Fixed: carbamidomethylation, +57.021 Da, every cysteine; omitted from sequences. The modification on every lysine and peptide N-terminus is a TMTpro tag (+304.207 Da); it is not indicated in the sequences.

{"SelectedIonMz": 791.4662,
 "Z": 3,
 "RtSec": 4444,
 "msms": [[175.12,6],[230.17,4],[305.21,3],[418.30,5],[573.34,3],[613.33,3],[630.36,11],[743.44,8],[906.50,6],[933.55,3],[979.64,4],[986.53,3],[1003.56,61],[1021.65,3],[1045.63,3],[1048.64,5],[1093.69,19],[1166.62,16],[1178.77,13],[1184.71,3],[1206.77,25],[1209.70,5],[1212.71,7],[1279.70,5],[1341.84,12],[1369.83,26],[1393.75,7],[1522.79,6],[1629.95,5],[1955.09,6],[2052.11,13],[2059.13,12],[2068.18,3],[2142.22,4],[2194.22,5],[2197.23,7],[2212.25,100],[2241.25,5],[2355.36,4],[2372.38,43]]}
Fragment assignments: y1 = 175.12 | y5 = 573.34 | y6 = 630.36 | y7 = 743.44 | y8 = 906.50 | y9 = 1003.56 | y10 = 1166.62 | y11 = 1279.70 | y12 = 1393.75 | y13 = 1522.79 | y14 = 1955.09 | b1 = 418.30 | b3 = 979.64 | b4 = 1093.69 | b5 = 1206.77 | b6 = 1369.83 | b8 = 1629.95 | y6-NH3 = 613.33 | y9-NH3 = 986.53 | b13-NH3 = 2068.18 | a5 = 1178.77 | a6 = 1341.84 | parent = 2372.38 | tag ion = 305.21
First choice: LKENLYPYLGPSTLR
P(correct): 0.99
Formula: C98[13C]14H180N22[15N]4O29
Precursor mass error: +0.3 ppm
Matched intensity: 62%
Source protein: Vacuolar protein sorting-associated protein 45 (Vps45, O08700)
Measured neutral mass: 2371.377 Da
Order taken from the database: P11-L14

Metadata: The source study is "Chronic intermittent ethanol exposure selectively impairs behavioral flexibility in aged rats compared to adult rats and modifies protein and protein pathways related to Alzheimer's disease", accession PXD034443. The sample was prepared from Rattus norvegicus. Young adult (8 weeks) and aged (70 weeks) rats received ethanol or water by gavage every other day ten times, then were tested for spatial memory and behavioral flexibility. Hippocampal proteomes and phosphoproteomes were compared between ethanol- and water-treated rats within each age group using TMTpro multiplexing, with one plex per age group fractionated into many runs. Sample details: material: hippocampus; time: aged (70 weeks old at start); tmt mix: ethanol gavage and water gavage rats; fraction: 20. Enzymatic digestion was performed using trypsin. Spectra from Q Exactive HF.